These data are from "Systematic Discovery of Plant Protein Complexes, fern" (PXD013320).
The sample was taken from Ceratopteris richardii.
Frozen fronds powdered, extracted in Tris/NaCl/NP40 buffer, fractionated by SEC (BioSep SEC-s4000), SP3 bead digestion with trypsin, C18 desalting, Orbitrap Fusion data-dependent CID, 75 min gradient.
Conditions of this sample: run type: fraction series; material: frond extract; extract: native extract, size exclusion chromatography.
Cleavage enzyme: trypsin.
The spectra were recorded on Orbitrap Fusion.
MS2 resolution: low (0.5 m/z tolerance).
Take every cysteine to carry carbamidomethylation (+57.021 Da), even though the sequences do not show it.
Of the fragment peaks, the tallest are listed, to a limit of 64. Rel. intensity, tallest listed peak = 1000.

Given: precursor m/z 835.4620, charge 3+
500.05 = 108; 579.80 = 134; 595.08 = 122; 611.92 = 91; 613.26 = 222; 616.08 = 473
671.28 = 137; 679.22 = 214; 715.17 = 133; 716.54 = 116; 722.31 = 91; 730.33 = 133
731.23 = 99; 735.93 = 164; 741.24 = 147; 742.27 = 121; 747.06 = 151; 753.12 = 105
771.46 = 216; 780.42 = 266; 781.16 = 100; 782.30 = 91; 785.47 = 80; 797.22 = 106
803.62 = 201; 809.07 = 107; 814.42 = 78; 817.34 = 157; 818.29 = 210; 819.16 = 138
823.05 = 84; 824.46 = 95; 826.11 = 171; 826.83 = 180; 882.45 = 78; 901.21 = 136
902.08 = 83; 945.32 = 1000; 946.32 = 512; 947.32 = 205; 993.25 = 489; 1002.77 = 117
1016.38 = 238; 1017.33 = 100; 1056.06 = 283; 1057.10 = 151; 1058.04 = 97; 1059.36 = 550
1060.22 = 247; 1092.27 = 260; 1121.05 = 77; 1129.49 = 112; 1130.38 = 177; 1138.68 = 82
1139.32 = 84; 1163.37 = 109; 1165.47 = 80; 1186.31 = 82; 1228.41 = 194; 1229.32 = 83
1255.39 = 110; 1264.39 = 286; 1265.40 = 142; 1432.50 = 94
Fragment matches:
747.06	y7
945.32	y9
1016.38	y10
1163.37	y11
1264.39	y12
882.45	y17(2+)
1002.77	y19(2+)
1059.36	y20(2+)
1138.68	y22(2+)
500.05	b5
613.26	b6
741.24	b7
671.28	b13(2+)
780.42	b15(2+)
595.08	b6-H2O
735.93	b14-H2O(2+)
1121.05	b22-H2O(2+)
1017.33	y10 isotope
1265.40	y12 isotope
Matches: {"VETGILKPGM[Oxidation]VVTFAPTGLTTEVK": "high"}
Chemical formula: C113H190N26O35S; Mass error: +1.4 ppm; Explained intensity: 36%; Cleavages seen: 10 of 23; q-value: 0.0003; Protein: Elongation factor 1-alpha (KP509_11G084400, A0A8T2TRB1); Location: 255-278; Organism: Ceratopteris richardii; Residues whose order the peaks leave open: V1-E2, T3-G4, P8-V12, P16-T17, G18-K24